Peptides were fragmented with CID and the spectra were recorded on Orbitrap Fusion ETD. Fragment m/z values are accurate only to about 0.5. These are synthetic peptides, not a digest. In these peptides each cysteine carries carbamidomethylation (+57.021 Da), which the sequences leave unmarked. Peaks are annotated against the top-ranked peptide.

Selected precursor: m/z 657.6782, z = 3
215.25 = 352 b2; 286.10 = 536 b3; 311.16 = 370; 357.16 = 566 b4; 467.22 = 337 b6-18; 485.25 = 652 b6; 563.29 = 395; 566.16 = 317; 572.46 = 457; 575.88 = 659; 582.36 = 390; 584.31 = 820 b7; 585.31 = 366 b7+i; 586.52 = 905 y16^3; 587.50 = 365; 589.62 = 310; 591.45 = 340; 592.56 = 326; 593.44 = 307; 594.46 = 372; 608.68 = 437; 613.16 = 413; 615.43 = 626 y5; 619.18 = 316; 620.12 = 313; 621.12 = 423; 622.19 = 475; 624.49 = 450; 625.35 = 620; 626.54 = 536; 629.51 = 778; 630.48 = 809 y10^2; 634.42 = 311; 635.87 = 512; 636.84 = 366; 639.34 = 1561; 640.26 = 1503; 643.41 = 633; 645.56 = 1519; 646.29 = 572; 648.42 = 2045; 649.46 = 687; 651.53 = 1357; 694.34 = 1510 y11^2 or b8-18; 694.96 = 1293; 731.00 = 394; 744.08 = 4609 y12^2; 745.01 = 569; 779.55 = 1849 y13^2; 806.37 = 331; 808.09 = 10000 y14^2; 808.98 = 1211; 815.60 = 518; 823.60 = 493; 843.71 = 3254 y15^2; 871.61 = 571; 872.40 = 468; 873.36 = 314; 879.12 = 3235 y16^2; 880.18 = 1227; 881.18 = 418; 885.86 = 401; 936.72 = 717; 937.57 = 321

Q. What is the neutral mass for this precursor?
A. The expression (m/z − 1.00728) × 3 evaluates to 1970.013 Da.

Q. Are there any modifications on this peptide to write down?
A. No, none.

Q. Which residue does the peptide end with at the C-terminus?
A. Arginine, R.

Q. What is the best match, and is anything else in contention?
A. VDAAGAVKPQCCVDIVIR
Chance of being right: 0.99

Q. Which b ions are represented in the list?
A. b2, b3, b4, b6 and b7.

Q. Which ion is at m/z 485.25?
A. At m/z 485.25: b6, corresponding to the first 6 residues (VDAAGA), charge 1+.

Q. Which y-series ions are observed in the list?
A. y5, y10, y12, y13, y14, y15 and y16.